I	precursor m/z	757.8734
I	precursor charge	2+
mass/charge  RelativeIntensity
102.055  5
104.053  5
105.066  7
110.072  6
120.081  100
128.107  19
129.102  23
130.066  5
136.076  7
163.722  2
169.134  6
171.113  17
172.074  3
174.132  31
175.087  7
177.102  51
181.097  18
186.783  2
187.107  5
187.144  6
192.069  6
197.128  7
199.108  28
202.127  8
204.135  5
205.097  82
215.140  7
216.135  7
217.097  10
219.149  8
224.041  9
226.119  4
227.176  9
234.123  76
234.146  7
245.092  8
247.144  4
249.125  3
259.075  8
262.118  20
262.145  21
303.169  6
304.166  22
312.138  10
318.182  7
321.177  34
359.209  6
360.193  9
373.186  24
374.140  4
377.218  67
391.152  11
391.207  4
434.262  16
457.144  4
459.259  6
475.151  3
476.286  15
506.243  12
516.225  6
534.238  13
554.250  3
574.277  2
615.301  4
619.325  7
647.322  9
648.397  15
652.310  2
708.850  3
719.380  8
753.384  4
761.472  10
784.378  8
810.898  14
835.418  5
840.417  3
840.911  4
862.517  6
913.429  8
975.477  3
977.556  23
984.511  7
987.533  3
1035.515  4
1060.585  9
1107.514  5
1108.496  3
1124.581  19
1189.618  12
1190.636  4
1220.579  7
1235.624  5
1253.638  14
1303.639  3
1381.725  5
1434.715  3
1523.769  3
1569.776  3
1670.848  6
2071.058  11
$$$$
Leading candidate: NFEM[+15.9949]DTLTLLSSK [confident]
Monoisotopic mass: 1513.7334 Da | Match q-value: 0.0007 | Protein match: Aspartate-semialdehyde dehydrogenase (asd, Q04797) | Taxon: Bacillus subtilis
Fragment assignments: 102.055 imm E, 104.053 imm M, 120.081 imm F, 129.102 y1-H2O, 216.135 y2-H2O, 234.123 a2, 234.146 y2, 245.092 b2-NH3, 262.118 b2, 303.169 y3-H2O, 321.177 y3, 374.140 b3-NH3, 434.262 y4, 648.397 y6, 761.472 y7, 862.517 y8, 977.556 y9, 1060.585 y10-CH4SO, 1124.581 y10, 1235.624 y11-H2O, 1253.638 y11

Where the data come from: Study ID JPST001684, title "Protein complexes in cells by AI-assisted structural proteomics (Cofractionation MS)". The sample is from Bacillus subtilis subsp. subtilis str. 168. Conditions of this sample: strain: 168. Protease used: trypsin. What were the spectra measured on? Q Exactive.